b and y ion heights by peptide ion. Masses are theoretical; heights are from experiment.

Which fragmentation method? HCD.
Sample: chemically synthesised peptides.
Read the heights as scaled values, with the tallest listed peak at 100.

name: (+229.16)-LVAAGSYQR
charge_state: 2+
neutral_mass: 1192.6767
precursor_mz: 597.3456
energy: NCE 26
m_z: [584.40,553.27,513.36,466.24,442.32,343.25,303.18,175.12]
h: [29,4,36,4,63,100,6,74]
annotation: ["b4","y4","b3","y3","b2","b1","y2","y1"]

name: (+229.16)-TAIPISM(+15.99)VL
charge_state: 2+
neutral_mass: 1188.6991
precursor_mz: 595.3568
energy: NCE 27
m_z: [959.54,812.51,725.48,675.37,515.34,465.24,378.21,231.17]
h: [43,17,81,13,100,10,5,22]
annotation: ["b7","b6","b5","y6","b3","y4","y3","y2"]

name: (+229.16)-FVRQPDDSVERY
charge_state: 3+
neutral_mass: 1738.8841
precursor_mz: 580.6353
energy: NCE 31
m_z: [1108.49,980.43,883.38,768.35,701.86,682.33,653.33,637.34,632.41,587.81,566.29,544.29,490.72,486.78,476.31,467.22,380.74,377.24,338.18,316.71,182.08]
h: [4,22,7,37,44,4,56,30,7,22,11,100,11,63,11,7,15,7,15,26,11]
annotation: ["y9","y8","y7","y6","b10++","y11++","y5","b9++","b3","b8++","y4","b7++","y8++","b6++","b2","y3","b4++","b1","y2","b3++","y1"]

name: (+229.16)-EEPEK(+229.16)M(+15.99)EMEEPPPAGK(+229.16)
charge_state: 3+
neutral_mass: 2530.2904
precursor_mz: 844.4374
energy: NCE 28
m_z: [1736.81,1184.62,1087.05,1053.58,1022.53,965.96,924.54,917.44,909.48,868.91,804.39,795.49,739.87,714.35,698.44,674.35,609.83,601.39,536.31,504.33,488.26,433.30,398.25,376.28,359.21,349.72,301.20]
h: [3,1,2,2,9,2,5,19,3,100,21,79,8,4,30,4,1,19,4,2,15,7,87,3,8,23,5]
annotation: ["b10","y9","y15++","y8","y14++","b12++","y7","b11++","y12++","b10++","b9++","y6","b8++","b4","y5","b7++","b6++","y4","b5++","y3","b2","y2","y6++","y1","b1","y5++","y4++"]

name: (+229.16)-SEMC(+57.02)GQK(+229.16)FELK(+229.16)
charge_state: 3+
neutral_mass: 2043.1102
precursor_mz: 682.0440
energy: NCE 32
m_z: [922.40,864.46,834.93,799.94,794.34,778.39,765.47,737.32,734.42,713.86,654.41,640.33,618.40,577.29,561.87,489.36,446.24,376.28,317.20]
h: [19,35,42,65,12,100,50,19,31,35,31,65,35,19,35,65,50,73,23]
annotation: ["b6","y10++","b10++","y9++","b5","b9++","y4","b4","y8++","b8++","y7++","b7++","y3","b3","y5++","y2","b2","y1","b1"]

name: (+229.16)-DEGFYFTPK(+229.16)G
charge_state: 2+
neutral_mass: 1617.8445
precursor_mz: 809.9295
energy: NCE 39
m_z: [1274.66,1145.62,1089.51,988.46,941.53,841.39,778.47,772.41,678.33,631.40,531.26,530.35,474.24,433.30,345.20]
h: [2,2,8,15,3,25,7,1,34,20,22,100,23,10,97]
annotation: ["y9","y8","b7","b6","y6","b5","y5","b9++","b4","y4","b3","y3","b2","y2","b1"]

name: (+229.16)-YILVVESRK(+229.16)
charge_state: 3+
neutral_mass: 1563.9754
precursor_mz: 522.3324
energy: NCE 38
m_z: [1172.76,1059.67,946.59,847.52,817.54,748.45,718.47,619.40,595.36,586.88,530.34,506.32,424.26,393.23,376.28,374.73,310.21,266.69]
h: [1,6,17,6,13,3,42,54,5,20,13,33,2,22,24,2,100,1]
annotation: ["y8","y7","y6","y5","b5","y4","b4","b3","b8++","y8++","y7++","b2","y5++","b1","y1","y4++","y3++","y2++"]

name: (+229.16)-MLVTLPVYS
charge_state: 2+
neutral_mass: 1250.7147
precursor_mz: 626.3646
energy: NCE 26
m_z: [983.62,884.55,787.49,674.41,578.32,573.36,474.29,465.23,361.21,269.11]
h: [84,3,100,26,1,8,3,22,1,31]
annotation: ["b7","b6","b5","b4","y5","b3","b2","y4","b1","y2"]

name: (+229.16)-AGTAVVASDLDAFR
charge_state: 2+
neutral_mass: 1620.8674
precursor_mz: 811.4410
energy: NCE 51
m_z: [1001.55,799.49,728.45,629.38,621.34,530.31,508.25,459.28,393.22,358.23,322.19,301.21,175.12]
h: [2,1,10,44,11,73,3,51,73,27,12,28,100]
annotation: ["b9","b7","b6","b5","y5","b4","y4","b3","y3","b2","y2","b1","y1"]

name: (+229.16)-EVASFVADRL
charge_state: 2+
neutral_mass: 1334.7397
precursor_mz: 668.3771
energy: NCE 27
m_z: [1048.55,977.54,933.52,878.47,862.49,807.44,763.42,720.40,616.35,602.83,573.34,529.32,474.27,458.28,359.21,288.20]
h: [43,15,9,16,17,10,18,5,11,50,4,13,4,19,33,100]
annotation: ["b8","y9","b7","y8","b6","y7","b5","y6","b4","b9++","y5","b3","y4","b2","b1","y2"]

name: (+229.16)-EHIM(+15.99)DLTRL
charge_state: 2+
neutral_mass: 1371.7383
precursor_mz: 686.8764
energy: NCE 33
m_z: [1014.54,984.50,877.48,871.42,764.40,621.33,617.36,609.36,543.28,507.77,502.33,496.27,492.75,436.21,389.25,359.21,288.20]
h: [15,6,6,37,7,28,7,22,6,7,100,26,7,19,19,50,7]
annotation: ["y8","b6","y7","b5","y6","b8++","y5","b3","b7++","y8++","y4","b2","b6++","b5++","y3","b1","y2"]

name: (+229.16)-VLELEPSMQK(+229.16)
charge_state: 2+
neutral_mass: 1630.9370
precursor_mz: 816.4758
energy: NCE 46
m_z: [997.58,948.50,819.46,813.49,722.41,684.45,635.37,571.37,504.33,442.32,376.28,329.24]
h: [1,1,15,10,6,18,7,90,12,52,26,100]
annotation: ["b7","y6","y5","b5","y4","b4","y3","b3","y2","b2","y1","b1"]

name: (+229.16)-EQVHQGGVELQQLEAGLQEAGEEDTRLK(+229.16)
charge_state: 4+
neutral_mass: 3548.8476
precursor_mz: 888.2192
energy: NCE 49
m_z: [1376.72,1306.70,1247.68,1193.61,1176.64,1119.62,1064.57,990.58,965.50,908.48,873.47,861.54,851.46,746.51,723.40,717.88,653.85,645.46,624.34,597.31,586.34,532.79,489.36,487.27,483.25,454.74,431.27,426.23,376.28,373.76,362.20,359.21]
h: [2,2,6,4,6,2,4,3,8,4,2,2,8,29,42,2,3,2,3,20,92,16,14,100,50,27,1,25,20,15,24,34]
annotation: ["y10","b10","y9","b9","y8","y7","b8","y6","b7","b6","y14++","y5","b5","y4","b4","b11++","b10++","y3","y9++","b9++","b3","b8++","y2","b2","b7++","b6++","y5++","b5++","y1","y4++","b4++","b1"]

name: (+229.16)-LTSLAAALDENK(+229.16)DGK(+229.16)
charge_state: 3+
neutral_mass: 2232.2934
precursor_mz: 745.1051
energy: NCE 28
m_z: [1085.64,946.03,901.01,895.51,857.53,851.99,843.50,795.45,786.49,759.93,724.41,715.46,688.89,644.42,632.35,574.84,548.32,531.33,510.32,453.29,444.30,433.30,376.28,343.25]
h: [20,28,66,11,9,9,8,22,10,16,18,15,10,14,12,100,10,10,26,8,11,83,5,32]
annotation: ["b9","y14++","b13++","y13++","b7","y12++","b12++","y11++","b6","y10++","y9++","b5","y8++","b4","y7++","y6++","y3","b3","y5++","y4++","b2","y2","y1","b1"]